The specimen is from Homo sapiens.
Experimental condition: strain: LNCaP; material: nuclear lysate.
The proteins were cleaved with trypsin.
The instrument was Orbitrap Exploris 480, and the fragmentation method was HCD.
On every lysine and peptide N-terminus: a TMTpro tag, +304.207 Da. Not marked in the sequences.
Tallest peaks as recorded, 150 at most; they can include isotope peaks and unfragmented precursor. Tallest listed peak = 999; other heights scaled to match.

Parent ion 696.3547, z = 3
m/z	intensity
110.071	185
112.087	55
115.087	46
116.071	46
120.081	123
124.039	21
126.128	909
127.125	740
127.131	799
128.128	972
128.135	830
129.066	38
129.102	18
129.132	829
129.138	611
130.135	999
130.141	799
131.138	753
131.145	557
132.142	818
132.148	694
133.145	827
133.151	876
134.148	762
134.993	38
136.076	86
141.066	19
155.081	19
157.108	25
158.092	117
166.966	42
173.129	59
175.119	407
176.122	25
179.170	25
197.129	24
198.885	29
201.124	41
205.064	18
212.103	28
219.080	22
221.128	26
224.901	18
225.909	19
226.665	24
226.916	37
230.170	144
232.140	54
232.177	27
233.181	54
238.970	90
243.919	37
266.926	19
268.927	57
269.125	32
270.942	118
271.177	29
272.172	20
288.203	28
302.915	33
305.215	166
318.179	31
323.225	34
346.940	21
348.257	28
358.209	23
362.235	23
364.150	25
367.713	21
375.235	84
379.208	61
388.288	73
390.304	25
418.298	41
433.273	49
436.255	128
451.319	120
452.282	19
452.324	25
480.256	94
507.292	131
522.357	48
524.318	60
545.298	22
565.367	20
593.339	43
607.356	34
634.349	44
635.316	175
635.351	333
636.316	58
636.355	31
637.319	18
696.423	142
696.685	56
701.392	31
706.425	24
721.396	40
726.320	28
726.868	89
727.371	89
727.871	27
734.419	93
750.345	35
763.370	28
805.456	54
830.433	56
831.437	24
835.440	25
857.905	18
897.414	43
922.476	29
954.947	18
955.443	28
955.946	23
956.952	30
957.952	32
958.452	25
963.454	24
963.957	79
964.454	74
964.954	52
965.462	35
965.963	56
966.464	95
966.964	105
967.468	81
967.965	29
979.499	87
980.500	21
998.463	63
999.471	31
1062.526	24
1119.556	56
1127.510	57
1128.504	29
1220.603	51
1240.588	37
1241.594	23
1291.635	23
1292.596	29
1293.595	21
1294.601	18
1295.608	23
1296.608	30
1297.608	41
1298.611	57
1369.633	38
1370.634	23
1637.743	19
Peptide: QEREIETFDMESLR
Confidence in the match: 99%
Modifications: only the fixed ones
Chemical formula: C82[13C]7H144N22[15N]2O31S
Theoretical neutral mass: 2086.0326 Da
Precursor error: +4.6 ppm
Explained intensity: 75%
Bond coverage: 12 of 13
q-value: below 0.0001
Protein match: Serine/threonine-protein kinase TAO3 (TAOK3, Q9H2K8)
Residues: 868-881
Taxon: Homo sapiens
Precursor neutral mass: 2086.042 Da
Annotation:
m/z 112.087: imm(R-17)
m/z 120.081: imm(F)
m/z 126.128: reporter
m/z 127.125: reporter
m/z 127.131: reporter
m/z 128.128: reporter
m/z 128.135: reporter
m/z 129.132: reporter
m/z 129.138: reporter
m/z 130.135: reporter
m/z 130.141: reporter
m/z 131.138: reporter
m/z 131.145: reporter
m/z 132.142: reporter
m/z 132.148: reporter
m/z 133.145: reporter
m/z 133.151: reporter
m/z 134.148: reporter
m/z 157.108: y1-18
m/z 158.092: y1-17
m/z 175.119: y1
m/z 176.122: y1 13C
m/z 271.177: y2-17
m/z 288.203: y2
m/z 305.215: cleaved tag
m/z 358.209: y3-17
m/z 364.150: int TFD
m/z 375.235: y3
m/z 433.273: b1
m/z 545.298: b6(2+)
m/z 635.316: y5
m/z 636.316: y5 13C
m/z 637.319: y5 13C2
m/z 701.392: b3-17
m/z 726.868: b9(2+)
m/z 727.371: b9(2+) 13C
m/z 727.871: b9(2+) 13C2
m/z 750.345: y6
m/z 763.370: y12(2+)
m/z 830.433: b4-17
m/z 831.437: b4-17 13C
m/z 897.414: y7
m/z 998.463: y8
m/z 999.471: y8 13C
m/z 1127.510: y9
m/z 1128.504: y9 13C
m/z 1240.588: y10
m/z 1241.594: y10 13C
m/z 1369.633: y11
m/z 1370.634: y11 13C
m/z 1637.743: y13-17